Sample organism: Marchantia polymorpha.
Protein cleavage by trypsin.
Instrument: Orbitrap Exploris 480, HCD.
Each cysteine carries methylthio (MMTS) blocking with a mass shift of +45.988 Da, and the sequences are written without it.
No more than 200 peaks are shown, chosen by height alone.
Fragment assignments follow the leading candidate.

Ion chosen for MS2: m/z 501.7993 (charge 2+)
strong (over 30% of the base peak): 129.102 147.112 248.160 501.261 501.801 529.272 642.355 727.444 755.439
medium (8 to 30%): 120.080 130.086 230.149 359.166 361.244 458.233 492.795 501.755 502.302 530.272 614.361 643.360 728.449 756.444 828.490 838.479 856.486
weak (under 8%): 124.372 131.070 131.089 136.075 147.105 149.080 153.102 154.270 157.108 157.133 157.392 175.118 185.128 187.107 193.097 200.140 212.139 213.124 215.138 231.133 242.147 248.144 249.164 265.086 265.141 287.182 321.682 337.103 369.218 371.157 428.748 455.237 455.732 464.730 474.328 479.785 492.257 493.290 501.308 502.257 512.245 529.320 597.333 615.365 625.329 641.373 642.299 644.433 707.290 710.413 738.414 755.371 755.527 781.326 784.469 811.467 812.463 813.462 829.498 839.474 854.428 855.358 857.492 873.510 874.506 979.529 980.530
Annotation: 147.112 (y1) | 248.160 (y2) | 361.244 (y3) | 474.328 (y4) | 644.433 (y6) | 359.166 (b3) | 458.233 (b4) | 529.272 (b5) | 265.141 (b5++) | 642.355 (b6) | 321.682 (b6++) | 755.439 (b7) | 856.486 (b8) | 428.748 (b8++) | 129.102 (y1-H2O) | 130.086 (y1-NH3) | 230.149 (y2-H2O) | 231.133 (y2-NH3) | 512.245 (b5-NH3) | 625.329 (b6-NH3) | 738.414 (b7-NH3) | 369.218 (b7-H2O++) | 838.479 (b8-H2O) | 614.361 (a6) | 727.444 (a7) | 828.490 (a8) | 492.795 (precursor-H2O++) | 493.290 (precursor-NH3++) | 501.801 (precursor++) | 157.133 (int. AL-CO) | 185.128 (int. AL) | 215.138 (int. LT) | 131.089 (y1-NH3 13C) | 249.164 (y2 13C) | 502.302 (precursor++ 13C) | 530.272 (b5 13C) | 615.365 (a6 13C) | 643.360 (b6 13C) | 728.449 (a7 13C) | 756.444 (b7 13C) | 829.498 (a8 13C) | 857.492 (b8 13C)
Top candidate: RSDVALLTK (0.99)
Molecular formula: C43H79N13O14
Calculated monoisotopic mass: 1001.5869 Da
Intensity explained: 79%
Backbone bonds with an ion: 6 of 8
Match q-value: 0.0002
Precursor neutral mass: 1001.584 Da